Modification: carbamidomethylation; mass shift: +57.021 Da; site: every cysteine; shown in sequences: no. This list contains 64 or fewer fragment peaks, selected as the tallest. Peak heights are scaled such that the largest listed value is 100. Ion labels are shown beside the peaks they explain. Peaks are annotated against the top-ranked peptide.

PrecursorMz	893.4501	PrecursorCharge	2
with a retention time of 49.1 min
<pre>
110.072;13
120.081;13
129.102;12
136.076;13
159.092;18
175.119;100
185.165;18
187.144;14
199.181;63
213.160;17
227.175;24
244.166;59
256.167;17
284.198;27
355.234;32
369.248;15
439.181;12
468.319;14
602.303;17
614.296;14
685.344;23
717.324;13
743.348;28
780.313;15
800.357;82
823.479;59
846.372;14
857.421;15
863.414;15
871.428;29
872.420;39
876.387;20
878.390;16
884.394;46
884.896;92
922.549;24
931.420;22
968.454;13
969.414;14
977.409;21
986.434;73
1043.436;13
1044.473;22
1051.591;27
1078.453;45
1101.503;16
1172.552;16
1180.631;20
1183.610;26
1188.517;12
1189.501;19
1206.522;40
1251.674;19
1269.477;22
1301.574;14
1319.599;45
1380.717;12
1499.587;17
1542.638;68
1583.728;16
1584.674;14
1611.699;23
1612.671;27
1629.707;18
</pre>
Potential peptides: none found

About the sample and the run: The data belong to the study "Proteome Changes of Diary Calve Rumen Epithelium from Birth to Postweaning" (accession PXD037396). This one is from Bos taurus. Sample conditions: strain: Holstein; material: rumen epithelium. Peptides were produced with trypsin as the protease. Instrument: Q Exactive HF, HCD.